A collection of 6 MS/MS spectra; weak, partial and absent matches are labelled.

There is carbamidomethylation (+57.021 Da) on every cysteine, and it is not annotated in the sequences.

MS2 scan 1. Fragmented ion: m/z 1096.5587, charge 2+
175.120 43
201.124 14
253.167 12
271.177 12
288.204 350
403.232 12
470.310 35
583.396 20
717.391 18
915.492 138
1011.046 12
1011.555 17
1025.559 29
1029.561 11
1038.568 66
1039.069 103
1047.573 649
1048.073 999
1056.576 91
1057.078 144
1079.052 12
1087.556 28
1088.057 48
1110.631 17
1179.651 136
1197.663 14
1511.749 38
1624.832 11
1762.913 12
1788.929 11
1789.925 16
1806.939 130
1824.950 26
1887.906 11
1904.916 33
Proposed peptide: unknown

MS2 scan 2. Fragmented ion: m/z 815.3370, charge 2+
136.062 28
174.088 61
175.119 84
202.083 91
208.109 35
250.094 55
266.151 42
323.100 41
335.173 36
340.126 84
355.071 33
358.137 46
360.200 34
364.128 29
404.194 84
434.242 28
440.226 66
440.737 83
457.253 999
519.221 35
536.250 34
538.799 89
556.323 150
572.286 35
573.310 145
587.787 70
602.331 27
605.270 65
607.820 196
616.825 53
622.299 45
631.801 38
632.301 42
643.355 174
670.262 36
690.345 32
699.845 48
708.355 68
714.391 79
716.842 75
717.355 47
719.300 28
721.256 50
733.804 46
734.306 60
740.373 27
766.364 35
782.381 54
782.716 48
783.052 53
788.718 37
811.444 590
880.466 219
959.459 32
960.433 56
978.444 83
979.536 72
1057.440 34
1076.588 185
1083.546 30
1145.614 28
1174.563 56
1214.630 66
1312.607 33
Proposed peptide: NSSS(ph)PVS(ph)PASVPGQR
Probability correct: 95%
Elemental formula: C60H102N20O29P2
Calculated mass: 1628.6597 Da
Matched intensity: 62%
Peak labels:
136.062 28 none
174.088 61 a2
175.119 84 y1
202.083 91 b2
208.109 35 none
250.094 55 none
266.151 42 none
323.100 41 none
335.173 36 none
340.126 84 none
355.071 33 none
358.137 46 b4-H3PO4
360.200 34 y3
364.128 29 S(ph)PV internal
404.194 84 none
434.242 28 none
440.226 66 y4-NH3
440.737 83 y9-H3PO4 2+
457.253 999 y4
519.221 35 none
536.250 34 none
538.799 89 y11-H3PO4 2+
556.323 150 y5
572.286 35 none
573.310 145 none
587.787 70 y11 2+
602.331 27 none
605.270 65 none
607.820 196 none
616.825 53 none
622.299 45 y12-H3PO4 2+
631.801 38 none
632.301 42 none
643.355 174 y6
670.262 36 none
690.345 32 none
699.845 48 none
708.355 68 none
714.391 79 y7
716.842 75 none
717.355 47 none
719.300 28 none
721.256 50 b7-H3PO4
733.804 46 none
734.306 60 none
740.373 27 none
766.364 35 none
782.381 54 none
782.716 48 none
783.052 53 none
788.718 37 none
811.444 590 y8
880.466 219 y9-H3PO4
959.459 32 none
960.433 56 y9-H2O
978.444 83 y9
979.536 72 y10-H3PO4
1057.440 34 none
1076.588 185 y11-H3PO4
1083.546 30 none
1145.614 28 none
1174.563 56 y11
1214.630 66 none
1312.607 33 none

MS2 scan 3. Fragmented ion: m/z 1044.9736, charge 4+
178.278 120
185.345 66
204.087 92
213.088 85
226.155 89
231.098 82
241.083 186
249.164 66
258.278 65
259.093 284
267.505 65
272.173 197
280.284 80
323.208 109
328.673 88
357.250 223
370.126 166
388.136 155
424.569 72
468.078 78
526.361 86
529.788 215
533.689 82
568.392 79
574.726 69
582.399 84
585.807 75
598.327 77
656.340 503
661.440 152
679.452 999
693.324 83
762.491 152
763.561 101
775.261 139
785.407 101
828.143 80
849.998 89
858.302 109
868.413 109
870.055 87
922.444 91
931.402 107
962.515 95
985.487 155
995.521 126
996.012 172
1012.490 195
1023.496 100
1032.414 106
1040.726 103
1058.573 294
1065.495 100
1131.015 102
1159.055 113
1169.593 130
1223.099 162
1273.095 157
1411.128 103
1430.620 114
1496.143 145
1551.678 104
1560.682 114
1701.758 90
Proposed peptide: no confident match

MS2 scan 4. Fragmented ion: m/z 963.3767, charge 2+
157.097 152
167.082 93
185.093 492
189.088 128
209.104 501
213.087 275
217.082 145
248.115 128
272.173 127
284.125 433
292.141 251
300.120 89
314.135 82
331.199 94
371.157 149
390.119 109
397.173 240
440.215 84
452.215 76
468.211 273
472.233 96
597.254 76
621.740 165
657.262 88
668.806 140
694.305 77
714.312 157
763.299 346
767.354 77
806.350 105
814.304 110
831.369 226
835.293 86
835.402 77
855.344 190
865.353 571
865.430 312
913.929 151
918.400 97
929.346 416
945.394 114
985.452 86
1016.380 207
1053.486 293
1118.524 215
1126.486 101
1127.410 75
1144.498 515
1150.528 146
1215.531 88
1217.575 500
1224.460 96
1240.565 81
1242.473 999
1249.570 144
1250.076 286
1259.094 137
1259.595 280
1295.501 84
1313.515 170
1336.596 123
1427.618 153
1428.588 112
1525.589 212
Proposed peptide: SEPSPDAPESPSSCS(ph)PSK
Probability correct: 75%
Could also be: SEPSPDAPESPSS(ph)CSPSK 10%
Positional isomers that this scan does not fully resolve.
Peak labels for the first candidate:
157.097 152 none
167.082 93 none
185.093 492 none
189.088 128 a2
209.104 501 none
213.087 275 none
217.082 145 b2
248.115 128 none
272.173 127 none
284.125 433 PDA internal
292.141 251 none
300.120 89 SPD internal
314.135 82 b3
331.199 94 y3
371.157 149 SPDA internal
390.119 109 none
397.173 240 PSPD internal
440.215 84 none
452.215 76 none
468.211 273 PSPDA internal
472.233 96 none
597.254 76 PDAPES internal
621.740 165 y11 2+
657.262 88 y12 2+
668.806 140 none
694.305 77 none
714.312 157 y14-H3PO4 2+
763.299 346 y14 2+
767.354 77 none
806.350 105 y16-H3PO4 2+
814.304 110 none
831.369 226 y8-H3PO4
835.293 86 none
835.402 77 none
855.344 190 y16 2+
865.353 571 none
865.430 312 none
913.929 151 none
918.400 97 y9-H3PO4
929.346 416 y8
945.394 114 none
985.452 86 none
1016.380 207 y9
1053.486 293 none
1118.524 215 none
1126.486 101 none
1127.410 75 y10-H2O
1144.498 515 y11-H3PO4
1150.528 146 none
1215.531 88 y12-H3PO4
1217.575 500 none
1224.460 96 y11-H2O
1240.565 81 none
1242.473 999 y11
1249.570 144 none
1250.076 286 none
1259.094 137 none
1259.595 280 none
1295.501 84 y12-H2O
1313.515 170 y12
1336.596 123 none
1427.618 153 y14-H3PO4
1428.588 112 none
1525.589 212 y14

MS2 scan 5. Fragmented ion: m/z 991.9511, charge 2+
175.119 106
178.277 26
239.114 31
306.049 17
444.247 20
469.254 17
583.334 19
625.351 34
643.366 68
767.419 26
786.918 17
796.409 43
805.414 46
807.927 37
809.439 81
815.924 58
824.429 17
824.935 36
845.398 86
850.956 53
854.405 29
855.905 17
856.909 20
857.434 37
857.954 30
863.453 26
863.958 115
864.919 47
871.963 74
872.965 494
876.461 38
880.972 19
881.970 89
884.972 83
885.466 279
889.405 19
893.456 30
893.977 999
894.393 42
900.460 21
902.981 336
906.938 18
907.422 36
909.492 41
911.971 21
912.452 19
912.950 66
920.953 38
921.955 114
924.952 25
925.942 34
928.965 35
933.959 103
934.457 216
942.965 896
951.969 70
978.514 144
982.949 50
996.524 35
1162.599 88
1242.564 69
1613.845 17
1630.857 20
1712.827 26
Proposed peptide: no confident match

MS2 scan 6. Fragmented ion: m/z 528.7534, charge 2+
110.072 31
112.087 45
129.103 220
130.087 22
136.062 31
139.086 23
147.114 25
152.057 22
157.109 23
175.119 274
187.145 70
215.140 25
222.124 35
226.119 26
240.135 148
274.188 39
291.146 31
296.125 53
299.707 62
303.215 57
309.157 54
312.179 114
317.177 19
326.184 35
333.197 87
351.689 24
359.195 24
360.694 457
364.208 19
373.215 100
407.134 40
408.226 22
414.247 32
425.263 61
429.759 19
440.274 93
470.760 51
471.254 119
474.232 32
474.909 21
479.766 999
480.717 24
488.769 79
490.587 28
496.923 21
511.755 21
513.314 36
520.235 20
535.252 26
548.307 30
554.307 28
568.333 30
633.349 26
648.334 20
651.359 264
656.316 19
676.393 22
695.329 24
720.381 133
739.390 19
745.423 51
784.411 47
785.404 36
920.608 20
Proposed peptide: no reliable match

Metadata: The study covers Saccharomyces cerevisiae and Homo sapiens. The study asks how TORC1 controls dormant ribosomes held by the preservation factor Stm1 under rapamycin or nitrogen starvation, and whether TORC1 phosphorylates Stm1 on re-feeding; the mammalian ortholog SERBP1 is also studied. The instrument in this experiment was Orbitrap Fusion Lumos.